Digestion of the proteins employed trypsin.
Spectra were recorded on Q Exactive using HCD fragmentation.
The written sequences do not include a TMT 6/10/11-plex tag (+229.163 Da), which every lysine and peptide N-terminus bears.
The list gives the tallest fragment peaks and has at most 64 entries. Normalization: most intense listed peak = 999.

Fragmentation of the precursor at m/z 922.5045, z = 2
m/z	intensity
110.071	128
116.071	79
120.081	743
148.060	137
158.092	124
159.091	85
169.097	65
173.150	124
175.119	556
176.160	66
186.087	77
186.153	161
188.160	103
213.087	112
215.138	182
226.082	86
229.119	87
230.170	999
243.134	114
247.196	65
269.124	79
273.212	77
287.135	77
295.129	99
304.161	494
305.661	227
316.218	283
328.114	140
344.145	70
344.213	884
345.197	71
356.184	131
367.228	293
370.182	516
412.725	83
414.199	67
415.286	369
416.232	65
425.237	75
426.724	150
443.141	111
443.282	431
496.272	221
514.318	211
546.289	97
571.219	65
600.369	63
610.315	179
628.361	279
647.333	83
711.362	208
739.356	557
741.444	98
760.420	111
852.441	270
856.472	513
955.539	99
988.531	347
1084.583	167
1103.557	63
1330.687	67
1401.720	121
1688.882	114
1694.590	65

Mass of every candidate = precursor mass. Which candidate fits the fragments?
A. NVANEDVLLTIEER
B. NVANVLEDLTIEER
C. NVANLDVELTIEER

Final answer: C, NVANLDVELTIEER.

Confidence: very strong
Annotation: 158.09 is y1-NH3; 175.12 is y1; 186.09 is int(AN); 215.14 is int(LT); 229.12 is int(LD); 230.17 is whole tag; 243.13 is int(EL); 287.14 is y2-NH3; 304.16 is y2; 316.22 is a1; 344.15 is int(DVE); 344.21 is b1; 414.20 is int(ANLD); 415.29 is a2; 443.28 is b2; 514.32 is b3; 546.29 is y4; 600.37 is a4; 628.36 is b4; 647.33 is y5; 741.44 is b5; 760.42 is y6; 856.47 is b6; 955.54 is b7; 988.53 is y8; 1084.58 is b8; 1103.56 is y9; 1330.69 is y11; 1401.72 is y12